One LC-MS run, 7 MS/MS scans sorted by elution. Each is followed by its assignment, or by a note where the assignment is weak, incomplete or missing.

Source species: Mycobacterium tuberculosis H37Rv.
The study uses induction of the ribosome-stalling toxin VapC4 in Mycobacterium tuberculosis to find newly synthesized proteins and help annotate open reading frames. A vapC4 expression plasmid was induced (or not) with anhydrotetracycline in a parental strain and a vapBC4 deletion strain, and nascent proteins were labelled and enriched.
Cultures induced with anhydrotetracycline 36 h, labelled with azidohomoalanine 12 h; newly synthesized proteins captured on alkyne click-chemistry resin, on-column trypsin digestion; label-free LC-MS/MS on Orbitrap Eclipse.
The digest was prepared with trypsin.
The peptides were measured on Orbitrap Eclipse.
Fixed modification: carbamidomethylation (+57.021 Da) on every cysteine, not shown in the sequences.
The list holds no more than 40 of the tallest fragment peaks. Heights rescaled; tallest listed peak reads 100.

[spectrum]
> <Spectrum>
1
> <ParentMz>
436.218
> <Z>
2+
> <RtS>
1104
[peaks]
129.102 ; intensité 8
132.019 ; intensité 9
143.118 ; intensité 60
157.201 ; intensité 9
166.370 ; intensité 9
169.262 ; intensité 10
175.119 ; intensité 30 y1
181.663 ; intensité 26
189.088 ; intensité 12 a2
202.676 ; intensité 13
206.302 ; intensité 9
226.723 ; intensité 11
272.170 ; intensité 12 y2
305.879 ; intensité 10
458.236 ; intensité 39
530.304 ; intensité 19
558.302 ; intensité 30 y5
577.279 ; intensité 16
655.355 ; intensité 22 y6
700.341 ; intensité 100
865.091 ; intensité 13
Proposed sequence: TDPNATPR
Conf.: favoured
Lower-ranked matches: -
Measured neutral mass: 870.421 Da

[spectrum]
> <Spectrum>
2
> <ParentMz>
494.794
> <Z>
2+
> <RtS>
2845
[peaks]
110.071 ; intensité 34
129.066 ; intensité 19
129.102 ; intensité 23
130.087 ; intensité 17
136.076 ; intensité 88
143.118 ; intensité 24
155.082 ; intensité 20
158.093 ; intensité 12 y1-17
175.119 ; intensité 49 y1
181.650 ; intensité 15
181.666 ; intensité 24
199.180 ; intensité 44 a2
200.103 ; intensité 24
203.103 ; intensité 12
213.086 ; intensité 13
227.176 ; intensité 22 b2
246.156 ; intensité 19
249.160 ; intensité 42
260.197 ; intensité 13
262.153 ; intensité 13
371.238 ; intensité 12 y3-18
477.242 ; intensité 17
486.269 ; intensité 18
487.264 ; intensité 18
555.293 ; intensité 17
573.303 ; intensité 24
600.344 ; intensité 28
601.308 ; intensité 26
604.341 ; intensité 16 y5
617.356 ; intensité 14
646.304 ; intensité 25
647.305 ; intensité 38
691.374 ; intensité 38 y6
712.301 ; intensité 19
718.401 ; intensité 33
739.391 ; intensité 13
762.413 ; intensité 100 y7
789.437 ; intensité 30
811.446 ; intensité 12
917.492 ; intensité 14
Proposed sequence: LLASSQTLR
Conf.: probable
Lower-ranked matches: -
Modifications: none; Cleavages seen: 4 of 8; Organism: Mycobacterium tuberculosis; Measured neutral mass: 987.573 Da
Probably co-isolated: AGAATEVELK (2+, m/z 494.77): b2 129.066, b3 200.103, y2 260.197, y5 617.356, y6 718.401, y7 789.437, y9 917.492

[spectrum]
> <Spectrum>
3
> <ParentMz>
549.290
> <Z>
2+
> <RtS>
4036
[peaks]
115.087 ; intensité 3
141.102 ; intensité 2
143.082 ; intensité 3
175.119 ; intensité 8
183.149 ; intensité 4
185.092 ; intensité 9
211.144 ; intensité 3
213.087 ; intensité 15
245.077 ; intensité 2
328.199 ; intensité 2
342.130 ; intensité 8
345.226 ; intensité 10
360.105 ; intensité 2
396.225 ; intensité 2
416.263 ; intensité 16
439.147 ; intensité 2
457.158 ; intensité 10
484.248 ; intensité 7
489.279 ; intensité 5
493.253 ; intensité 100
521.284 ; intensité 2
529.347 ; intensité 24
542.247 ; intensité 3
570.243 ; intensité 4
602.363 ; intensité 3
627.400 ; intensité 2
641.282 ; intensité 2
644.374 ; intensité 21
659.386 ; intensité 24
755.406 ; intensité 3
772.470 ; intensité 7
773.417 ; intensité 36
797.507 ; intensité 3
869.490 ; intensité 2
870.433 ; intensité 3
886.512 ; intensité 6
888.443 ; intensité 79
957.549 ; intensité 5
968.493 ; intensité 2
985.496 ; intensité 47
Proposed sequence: no confident match
Measured neutral mass: 1096.565 Da
Some peaks fit a peptide that may have been co-isolated: IPDEDLAGLR (2+, m/z 549.79): y1 175.119, b2 211.144, y3 345.226, y4 416.263, y5 529.347, b5 570.243, y6 644.374, y7 773.417, y8 888.443, y9 985.496

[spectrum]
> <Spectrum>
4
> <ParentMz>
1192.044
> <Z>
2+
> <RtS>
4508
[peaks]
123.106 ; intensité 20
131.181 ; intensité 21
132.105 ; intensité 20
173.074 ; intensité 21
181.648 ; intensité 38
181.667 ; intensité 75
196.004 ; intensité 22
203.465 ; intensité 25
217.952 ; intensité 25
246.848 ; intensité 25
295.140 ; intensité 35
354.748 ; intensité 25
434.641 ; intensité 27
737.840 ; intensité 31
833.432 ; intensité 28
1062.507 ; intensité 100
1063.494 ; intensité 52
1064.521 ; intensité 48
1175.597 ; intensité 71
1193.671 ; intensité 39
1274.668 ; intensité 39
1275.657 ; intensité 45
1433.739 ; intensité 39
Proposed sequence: no confident match
Measured neutral mass: 2382.073 Da

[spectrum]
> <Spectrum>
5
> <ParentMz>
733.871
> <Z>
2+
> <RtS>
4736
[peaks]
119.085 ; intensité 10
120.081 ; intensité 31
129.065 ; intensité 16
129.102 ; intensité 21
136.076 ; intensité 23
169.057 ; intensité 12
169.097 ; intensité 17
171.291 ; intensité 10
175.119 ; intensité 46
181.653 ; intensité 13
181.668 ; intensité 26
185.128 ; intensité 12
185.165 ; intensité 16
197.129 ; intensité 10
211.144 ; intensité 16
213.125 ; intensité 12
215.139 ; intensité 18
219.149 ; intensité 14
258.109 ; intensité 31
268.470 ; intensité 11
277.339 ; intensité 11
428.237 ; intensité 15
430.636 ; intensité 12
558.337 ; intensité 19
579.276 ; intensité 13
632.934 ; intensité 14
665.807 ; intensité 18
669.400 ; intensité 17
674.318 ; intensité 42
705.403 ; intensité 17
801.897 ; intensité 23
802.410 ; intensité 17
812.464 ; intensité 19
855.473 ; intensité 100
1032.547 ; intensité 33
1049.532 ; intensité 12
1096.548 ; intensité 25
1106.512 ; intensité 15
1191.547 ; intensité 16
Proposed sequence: unidentified
Measured neutral mass: 1465.727 Da

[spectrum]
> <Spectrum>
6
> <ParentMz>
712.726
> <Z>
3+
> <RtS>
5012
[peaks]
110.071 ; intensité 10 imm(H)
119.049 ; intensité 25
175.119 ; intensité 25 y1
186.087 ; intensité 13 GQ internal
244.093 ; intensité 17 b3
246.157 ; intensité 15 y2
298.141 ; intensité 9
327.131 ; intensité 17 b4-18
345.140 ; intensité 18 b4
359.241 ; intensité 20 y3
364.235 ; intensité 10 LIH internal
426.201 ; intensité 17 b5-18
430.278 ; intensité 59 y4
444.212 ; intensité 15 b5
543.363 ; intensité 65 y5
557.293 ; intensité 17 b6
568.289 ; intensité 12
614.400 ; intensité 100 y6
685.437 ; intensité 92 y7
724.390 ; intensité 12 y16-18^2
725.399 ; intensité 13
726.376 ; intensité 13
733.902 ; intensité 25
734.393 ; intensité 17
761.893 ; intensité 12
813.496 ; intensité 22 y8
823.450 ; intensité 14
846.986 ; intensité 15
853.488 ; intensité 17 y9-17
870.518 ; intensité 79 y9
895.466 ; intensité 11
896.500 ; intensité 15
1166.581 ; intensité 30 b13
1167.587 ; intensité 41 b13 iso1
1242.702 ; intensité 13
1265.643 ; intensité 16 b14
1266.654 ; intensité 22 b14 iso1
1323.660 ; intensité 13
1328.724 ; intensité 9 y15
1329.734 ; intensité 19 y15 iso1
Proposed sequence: AGDTVLIHSGTGGVGQAAIAIAR with an M+1 precursor
Conf.: probable
Lower-ranked matches: -
Modifications: none; Cleavages seen: 15 of 22; Measured neutral mass: 2135.156 Da (M+1 peak)

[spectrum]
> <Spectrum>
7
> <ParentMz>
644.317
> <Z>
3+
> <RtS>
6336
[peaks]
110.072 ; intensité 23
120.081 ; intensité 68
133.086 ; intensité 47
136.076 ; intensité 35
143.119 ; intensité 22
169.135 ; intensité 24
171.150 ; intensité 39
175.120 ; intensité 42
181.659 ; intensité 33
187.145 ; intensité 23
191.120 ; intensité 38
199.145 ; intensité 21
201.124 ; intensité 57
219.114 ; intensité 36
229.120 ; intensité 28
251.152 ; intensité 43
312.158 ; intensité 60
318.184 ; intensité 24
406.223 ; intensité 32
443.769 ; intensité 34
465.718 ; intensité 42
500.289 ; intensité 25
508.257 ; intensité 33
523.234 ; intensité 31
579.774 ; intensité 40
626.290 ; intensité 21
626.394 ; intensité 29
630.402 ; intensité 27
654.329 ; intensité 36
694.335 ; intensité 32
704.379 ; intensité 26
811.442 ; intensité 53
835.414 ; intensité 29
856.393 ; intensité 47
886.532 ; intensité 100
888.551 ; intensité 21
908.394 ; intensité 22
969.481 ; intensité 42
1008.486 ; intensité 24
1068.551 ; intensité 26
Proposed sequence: no reliable match
Measured neutral mass: 1929.929 Da